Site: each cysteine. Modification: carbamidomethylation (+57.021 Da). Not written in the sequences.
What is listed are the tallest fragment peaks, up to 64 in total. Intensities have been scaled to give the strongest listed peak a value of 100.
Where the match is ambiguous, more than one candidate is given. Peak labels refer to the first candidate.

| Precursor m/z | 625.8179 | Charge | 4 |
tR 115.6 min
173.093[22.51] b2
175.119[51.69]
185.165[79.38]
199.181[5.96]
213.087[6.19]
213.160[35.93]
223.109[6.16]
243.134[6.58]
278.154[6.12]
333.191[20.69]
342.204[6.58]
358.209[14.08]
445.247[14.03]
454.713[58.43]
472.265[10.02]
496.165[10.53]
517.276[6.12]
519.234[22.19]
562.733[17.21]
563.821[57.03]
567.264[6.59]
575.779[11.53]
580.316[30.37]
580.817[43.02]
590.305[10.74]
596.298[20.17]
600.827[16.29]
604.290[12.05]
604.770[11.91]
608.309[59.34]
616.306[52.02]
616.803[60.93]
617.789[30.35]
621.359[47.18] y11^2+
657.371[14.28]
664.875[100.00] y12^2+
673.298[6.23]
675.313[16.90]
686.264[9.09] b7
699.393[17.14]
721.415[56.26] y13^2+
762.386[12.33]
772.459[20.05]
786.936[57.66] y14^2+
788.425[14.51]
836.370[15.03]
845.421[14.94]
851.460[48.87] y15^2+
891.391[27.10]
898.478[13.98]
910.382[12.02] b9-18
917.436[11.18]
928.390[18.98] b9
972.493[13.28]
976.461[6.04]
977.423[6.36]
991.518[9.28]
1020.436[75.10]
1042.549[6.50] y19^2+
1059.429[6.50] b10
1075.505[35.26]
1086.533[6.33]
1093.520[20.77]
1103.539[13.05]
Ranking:
- TAEDGPDLEMLSGQERVALANRK (prob. 90%)
Modified residues: none; Elemental formula: C103H174N32O38S; Calculated mass: 2499.2388 Da; Intensity explained: 25%; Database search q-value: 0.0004; Species: Mus musculus; Order taken from the database: T1-A2, E3-D4, G5-D7, G13-K23

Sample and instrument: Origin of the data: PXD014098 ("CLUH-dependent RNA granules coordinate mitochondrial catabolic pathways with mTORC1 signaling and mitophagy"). Taxonomy: Mus musculus. Sample conditions: material: primary hepatocytes; genotype: liver-specific Cluh knockout. The digestion used trypsin. Tandem mass spectra were obtained on Q Exactive by means of HCD fragmentation.